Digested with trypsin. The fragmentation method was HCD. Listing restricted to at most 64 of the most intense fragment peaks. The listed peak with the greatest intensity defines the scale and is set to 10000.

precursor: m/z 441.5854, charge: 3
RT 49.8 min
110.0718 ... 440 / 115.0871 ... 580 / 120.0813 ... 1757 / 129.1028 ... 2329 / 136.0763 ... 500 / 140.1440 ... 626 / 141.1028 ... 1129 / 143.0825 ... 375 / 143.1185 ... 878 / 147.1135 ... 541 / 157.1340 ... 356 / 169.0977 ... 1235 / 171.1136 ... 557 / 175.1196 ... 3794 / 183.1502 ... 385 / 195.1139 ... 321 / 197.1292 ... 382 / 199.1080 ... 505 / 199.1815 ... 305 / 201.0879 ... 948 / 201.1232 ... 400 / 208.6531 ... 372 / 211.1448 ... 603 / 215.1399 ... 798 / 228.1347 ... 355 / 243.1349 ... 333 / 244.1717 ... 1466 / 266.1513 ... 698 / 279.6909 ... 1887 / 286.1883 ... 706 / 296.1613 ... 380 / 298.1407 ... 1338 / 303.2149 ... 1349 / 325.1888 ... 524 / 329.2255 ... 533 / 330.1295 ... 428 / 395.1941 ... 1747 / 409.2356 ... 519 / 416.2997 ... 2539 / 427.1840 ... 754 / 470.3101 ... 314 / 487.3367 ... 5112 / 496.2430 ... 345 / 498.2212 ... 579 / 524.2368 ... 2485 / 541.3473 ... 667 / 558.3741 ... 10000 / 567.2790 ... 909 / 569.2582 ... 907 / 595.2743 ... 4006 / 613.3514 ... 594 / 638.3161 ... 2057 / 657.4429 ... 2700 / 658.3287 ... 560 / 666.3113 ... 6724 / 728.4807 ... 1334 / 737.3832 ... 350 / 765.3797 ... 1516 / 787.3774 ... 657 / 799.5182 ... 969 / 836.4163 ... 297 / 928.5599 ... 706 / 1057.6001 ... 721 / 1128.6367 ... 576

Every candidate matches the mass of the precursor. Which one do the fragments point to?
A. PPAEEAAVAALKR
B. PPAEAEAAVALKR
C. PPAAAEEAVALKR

It is A, PPAEEAAVAALKR. b and y ions matched in the spectrum: 24 for A, 19 for B and 15 for C.

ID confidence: 99%
Peak labels: 175.1196 -> y_1; 303.2149 -> y_2; 416.2997 -> y_3; 208.6531 -> y_3²⁺; 487.3367 -> y_4; 244.1717 -> y_4²⁺; 558.3741 -> y_5; 279.6909 -> y_5²⁺; 657.4429 -> y_6; 329.2255 -> y_6²⁺; 728.4807 -> y_7; 799.5182 -> y_8; 928.5599 -> y_9; 1057.6001 -> y_10; 1128.6367 -> y_11; 613.3514 -> y_12²⁺; 409.2356 -> y_12³⁺; 195.1139 -> b_2; 266.1513 -> b_3; 395.1941 -> b_4; 524.2368 -> b_5; 595.2743 -> b_6; 666.3113 -> b_7; 765.3797 -> b_8; 836.4163 -> b_9; 286.1883 -> y_2-NH3; 470.3101 -> y_4-NH3; 541.3473 -> y_5-NH3; 496.2430 -> a_5; 567.2790 -> a_6; 638.3161 -> a_7; 737.3832 -> a_8; 115.0871 -> int AA-CO; 141.1028 -> int PA-CO; 143.0825 -> int AA; 143.1185 -> int AV-CO; 169.0977 -> int PA; 171.1136 -> int AV; 201.0879 -> int AE; 298.1407 -> int PAE; 330.1295 -> int AEE; 427.1840 -> int PAEE; 498.2212 -> int PAEEA; 569.2582 -> int PAEEAA